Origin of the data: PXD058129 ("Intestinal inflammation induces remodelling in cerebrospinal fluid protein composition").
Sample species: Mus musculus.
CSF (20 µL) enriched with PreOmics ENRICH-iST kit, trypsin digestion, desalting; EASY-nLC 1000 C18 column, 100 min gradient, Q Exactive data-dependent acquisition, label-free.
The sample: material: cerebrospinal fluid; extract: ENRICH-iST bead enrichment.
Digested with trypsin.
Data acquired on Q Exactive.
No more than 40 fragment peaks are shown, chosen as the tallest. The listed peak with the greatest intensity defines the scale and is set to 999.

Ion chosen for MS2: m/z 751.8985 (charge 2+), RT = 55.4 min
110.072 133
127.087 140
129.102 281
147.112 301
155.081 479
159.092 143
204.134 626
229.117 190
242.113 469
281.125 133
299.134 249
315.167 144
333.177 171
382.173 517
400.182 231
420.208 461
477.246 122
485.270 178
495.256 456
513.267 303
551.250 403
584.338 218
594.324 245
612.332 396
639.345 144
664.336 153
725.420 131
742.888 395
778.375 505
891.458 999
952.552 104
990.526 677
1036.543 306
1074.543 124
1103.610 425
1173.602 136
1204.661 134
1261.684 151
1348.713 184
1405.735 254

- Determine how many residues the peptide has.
  Its length is 15 residues.

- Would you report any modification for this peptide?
  No, none to report.

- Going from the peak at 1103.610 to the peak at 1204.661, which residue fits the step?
  Subtraction gives 101.051, which matches the residue mass of threonine (T) (101.048).

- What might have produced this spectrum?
  PGSGTLVINIMSEGK
ID confidence: 0.99

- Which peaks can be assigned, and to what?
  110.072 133 ?
127.087 140 a2
129.102 281 y1-H2O
147.112 301 y1
155.081 479 b2
159.092 143 ?
204.134 626 y2
229.117 190 ?
242.113 469 b3
281.125 133 b4-H2O
299.134 249 b4
315.167 144 y3-H2O
333.177 171 y3
382.173 517 b5-H2O
400.182 231 b5
420.208 461 y4
477.246 122 ?
485.270 178 a6
495.256 456 b6-H2O
513.267 303 b6
551.250 403 y5
584.338 218 a7
594.324 245 b7-H2O
612.332 396 b7
639.345 144 ?
664.336 153 y6
725.420 131 b8
742.888 395 precursor-H2O^2+
778.375 505 y7
891.458 999 y8
952.552 104 b10
990.526 677 y9
1036.543 306 ?
1074.543 124 ?
1103.610 425 y10
1173.602 136 ?
1204.661 134 y11
1261.684 151 y12
1348.713 184 y13
1405.735 254 y14

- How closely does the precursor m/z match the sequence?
  Taking 751.8978 as the calculated m/z, the error equals +0.9 ppm.

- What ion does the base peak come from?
  m/z 891.458 is identified as y8, representing the last 8 residues (INIMSEGK), charge 1+.